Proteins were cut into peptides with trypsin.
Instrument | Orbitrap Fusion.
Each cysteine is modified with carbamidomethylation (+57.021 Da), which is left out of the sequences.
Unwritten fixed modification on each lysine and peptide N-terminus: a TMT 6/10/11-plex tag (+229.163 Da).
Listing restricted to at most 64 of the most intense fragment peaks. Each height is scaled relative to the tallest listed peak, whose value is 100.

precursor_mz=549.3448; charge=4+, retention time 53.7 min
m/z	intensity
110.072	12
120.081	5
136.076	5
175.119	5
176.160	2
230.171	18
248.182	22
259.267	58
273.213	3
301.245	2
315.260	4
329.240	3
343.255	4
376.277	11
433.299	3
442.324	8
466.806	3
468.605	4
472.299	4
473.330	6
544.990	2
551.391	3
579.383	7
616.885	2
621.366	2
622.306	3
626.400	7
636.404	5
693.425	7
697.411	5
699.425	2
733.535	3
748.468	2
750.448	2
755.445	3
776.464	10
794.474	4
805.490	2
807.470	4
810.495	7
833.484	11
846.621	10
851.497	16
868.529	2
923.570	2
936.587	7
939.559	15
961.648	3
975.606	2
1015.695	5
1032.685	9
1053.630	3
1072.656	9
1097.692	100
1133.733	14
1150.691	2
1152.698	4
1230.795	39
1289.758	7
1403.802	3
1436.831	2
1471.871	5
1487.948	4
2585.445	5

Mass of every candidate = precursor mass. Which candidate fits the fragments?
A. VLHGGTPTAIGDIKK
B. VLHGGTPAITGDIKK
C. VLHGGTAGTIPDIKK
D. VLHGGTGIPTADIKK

Answer: D
Compare the matched b and y ions: 10 for A, 10 for B, 10 for C and 14 for D.

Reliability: 0.99
Fragment matches: imm H at 110.072; whole tag at 230.171; a1 at 301.245; b1 at 329.240; y1 at 376.277; b2 at 442.324; a3 at 551.391; b3 at 579.383; b4 at 636.404; b5 at 693.425; y2 at 733.535; b6-H2O at 776.464; b6 at 794.474; b7-H2O at 833.484; y3 at 846.621; b7 at 851.497; y4 at 961.648; y5 at 1032.685; y6 at 1133.733; y7 at 1230.795